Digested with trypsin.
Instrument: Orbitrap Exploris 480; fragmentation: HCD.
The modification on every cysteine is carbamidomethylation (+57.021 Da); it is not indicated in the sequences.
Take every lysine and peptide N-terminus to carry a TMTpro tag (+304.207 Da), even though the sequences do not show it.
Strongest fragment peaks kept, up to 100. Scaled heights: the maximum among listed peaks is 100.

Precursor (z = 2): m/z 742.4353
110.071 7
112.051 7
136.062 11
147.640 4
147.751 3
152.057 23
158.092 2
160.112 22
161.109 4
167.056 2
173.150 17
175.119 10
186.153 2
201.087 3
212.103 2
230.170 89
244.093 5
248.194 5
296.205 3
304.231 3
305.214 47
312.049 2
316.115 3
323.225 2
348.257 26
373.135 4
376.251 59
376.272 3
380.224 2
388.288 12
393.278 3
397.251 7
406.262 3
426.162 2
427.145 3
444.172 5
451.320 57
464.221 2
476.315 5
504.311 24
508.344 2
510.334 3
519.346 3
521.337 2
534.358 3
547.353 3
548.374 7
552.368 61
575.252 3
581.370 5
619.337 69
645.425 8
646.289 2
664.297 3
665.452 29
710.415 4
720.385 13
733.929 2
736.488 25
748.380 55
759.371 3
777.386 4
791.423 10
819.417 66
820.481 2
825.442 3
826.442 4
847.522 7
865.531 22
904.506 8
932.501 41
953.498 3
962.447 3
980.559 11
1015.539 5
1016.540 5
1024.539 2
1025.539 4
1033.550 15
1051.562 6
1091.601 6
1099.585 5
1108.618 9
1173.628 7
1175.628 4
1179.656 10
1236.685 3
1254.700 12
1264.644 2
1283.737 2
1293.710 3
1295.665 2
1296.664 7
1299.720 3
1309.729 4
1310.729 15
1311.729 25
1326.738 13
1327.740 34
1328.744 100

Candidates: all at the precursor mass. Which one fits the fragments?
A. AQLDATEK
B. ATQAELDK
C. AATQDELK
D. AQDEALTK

AQDEALTK, listed as D. b and y ions matched in the spectrum: 7 for A, 4 for B, 5 for C and 14 for D.

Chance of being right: 0.99
Fragment assignments:
| m/z | ion |
|---|---|
| 619.337 | b(3) |
| 819.417 | b(5) |
| 552.368 | y(2) |
| 376.251 | b(1) |
| 451.320 | y(1) |
| 748.380 | b(4) |
| 305.214 | tag ion |
| 932.501 | b(6) |
| 665.452 | y(3) |
| 348.257 | a(1) |
| 736.488 | y(4) |
| 504.311 | b(2) |
| 865.531 | y(5) |
| 1033.550 | b(7) |
| 720.385 | a(4) |
| 980.559 | y(6) |
| 791.423 | a(5) |
| 1108.618 | y(7) |
| 904.506 | a(6) |
| 847.522 | y(5)-H2O |
| 244.093 | int(QD) |
| 1016.540 | b(7)-H2O M+1 |
| 1015.539 | b(7)-H2O |
| 444.172 | int(QDEA) |
| 476.315 | a(2) |
| 373.135 | int(QDE) |
| 316.115 | int(DEA) |
| 201.087 | int(EA) |
| 534.358 | y(2)-H2O |